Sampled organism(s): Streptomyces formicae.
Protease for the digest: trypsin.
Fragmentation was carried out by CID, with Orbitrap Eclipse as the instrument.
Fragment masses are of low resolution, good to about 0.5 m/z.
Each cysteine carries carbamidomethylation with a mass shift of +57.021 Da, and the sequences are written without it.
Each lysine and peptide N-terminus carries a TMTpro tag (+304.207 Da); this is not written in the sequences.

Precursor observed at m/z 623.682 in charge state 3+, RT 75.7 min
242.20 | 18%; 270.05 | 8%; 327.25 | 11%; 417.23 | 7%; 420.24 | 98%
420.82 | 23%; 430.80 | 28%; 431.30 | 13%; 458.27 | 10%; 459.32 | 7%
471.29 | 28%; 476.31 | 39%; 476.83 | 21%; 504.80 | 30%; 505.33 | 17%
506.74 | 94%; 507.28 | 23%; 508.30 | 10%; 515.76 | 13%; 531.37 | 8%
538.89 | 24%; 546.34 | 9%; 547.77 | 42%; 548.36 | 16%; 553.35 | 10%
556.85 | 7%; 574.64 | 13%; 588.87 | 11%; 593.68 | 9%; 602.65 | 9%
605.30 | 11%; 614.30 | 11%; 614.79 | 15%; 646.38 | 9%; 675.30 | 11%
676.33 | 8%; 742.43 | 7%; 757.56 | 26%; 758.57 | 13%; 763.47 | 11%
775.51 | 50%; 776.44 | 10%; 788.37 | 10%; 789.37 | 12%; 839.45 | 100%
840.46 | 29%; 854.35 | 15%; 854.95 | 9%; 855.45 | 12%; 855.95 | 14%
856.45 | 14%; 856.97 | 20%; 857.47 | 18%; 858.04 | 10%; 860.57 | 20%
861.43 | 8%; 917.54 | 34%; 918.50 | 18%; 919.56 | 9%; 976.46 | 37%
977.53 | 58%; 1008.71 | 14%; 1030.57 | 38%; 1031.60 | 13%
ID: ILDEPSAPPEVELR (90%)
Backbone bonds with an ion: 6 of 13
Protein: Putative DNA-binding protein (KY5_1438c, A0A291Q4M8)
Position in protein: 211-224
Precursor neutral mass: 1868.024 Da
Order not shown by the fragments: I1-L2, P5-A7, P9-V11, E12-R14
Fragment annotation:
270.05: y2-18
417.23: y3
420.24: y7^2+
506.74: b7-18^2+
515.76: b7^2+
531.37: b2
547.77: y10^2+
646.38: b3
742.43: y6
775.51: b4
776.44: b4 isotope
839.45: y7
840.46: y7 isotope
1030.57: b7
1031.60: b7 isotope